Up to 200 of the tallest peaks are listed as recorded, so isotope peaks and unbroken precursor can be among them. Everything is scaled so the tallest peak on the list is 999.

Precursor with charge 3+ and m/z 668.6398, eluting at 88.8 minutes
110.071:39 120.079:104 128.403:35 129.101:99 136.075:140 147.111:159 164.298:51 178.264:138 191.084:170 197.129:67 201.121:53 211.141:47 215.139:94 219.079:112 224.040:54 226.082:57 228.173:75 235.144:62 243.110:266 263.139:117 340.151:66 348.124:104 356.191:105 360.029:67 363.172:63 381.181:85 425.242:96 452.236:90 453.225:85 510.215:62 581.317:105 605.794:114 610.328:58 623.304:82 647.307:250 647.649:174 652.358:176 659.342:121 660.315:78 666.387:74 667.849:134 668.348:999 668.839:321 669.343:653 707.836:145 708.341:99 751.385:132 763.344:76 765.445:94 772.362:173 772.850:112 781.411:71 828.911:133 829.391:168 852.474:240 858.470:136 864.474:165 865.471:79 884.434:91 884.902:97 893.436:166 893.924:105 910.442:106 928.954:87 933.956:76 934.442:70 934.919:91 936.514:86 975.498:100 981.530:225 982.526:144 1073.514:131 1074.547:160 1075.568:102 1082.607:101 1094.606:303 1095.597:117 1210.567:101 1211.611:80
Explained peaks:
ion	m/z
immonium H	110.07
immonium F	120.08
y1-H2O	129.10
immonium Y	136.08
y1	147.11
a2	191.08
b2	219.08
b3	348.12
y10^2	605.79
prec-CH4SO^3	647.31
y6	666.39
y12^2	707.84
y12^2 isotope	708.34
y13-H2O^2	763.34
y13^2	772.36
y7	781.41
y14^2	828.91
y15-H2O^2	884.43
y15-NH3^2	884.90
y15^2	893.44
y8	910.44
y16^2	928.95
y9	1073.51
y10	1210.57
Call: M[Oxidation]AEIEGFHYEDTLTGFK - 99%
Modifications: oxidation on M1
Calculated mass: 2002.8982 Da
Precursor mass error: -0.3 ppm
Cleavages seen: 11 of 16
Residues the ladder does not order: G6-F7, T12-F16

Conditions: Sample conditions: organism: Saccharomyces cerevisiae. Peptides were produced with trypsin as the protease. How were the ions fragmented? By HCD.